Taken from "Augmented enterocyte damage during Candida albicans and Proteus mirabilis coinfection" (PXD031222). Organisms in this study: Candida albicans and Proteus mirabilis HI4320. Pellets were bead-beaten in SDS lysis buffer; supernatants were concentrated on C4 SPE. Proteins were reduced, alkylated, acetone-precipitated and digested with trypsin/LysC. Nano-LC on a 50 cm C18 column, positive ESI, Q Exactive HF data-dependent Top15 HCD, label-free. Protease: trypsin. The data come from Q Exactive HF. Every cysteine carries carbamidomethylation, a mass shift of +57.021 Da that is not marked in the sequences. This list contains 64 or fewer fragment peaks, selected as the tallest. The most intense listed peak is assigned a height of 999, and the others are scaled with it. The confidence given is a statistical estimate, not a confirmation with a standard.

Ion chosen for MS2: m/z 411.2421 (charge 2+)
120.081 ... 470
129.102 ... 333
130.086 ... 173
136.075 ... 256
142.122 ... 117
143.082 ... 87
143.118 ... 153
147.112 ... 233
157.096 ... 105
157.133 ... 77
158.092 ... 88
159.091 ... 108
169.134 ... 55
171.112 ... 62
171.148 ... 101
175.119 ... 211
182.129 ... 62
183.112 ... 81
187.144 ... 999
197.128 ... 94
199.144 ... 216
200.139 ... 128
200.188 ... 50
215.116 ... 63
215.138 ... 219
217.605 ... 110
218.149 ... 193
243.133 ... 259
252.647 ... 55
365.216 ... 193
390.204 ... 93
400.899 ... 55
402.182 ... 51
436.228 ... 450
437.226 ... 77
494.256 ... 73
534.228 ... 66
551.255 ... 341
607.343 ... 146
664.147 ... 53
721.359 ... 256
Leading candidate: TIIEFAK - 99%
Precursor error: +0.2 ppm
Backbone bonds with an ion: 5 of 6
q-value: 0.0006
Organism: Proteus mirabilis
Precursor neutral mass: 820.470 Da
Order not fixed by the main ion series: T1-I2
Explained peaks: {"120.08": "Imm-F", "129.10": "y1-H2O", "130.09": "y1-NH3", "147.11": "y1", "187.14": "a2", "197.13": "b2-H2O", "200.14": "y2-H2O", "215.14": "b2", "218.15": "y2", "365.22": "y3", "390.20": "int(IEF)", "494.26": "y4", "607.34": "y5"}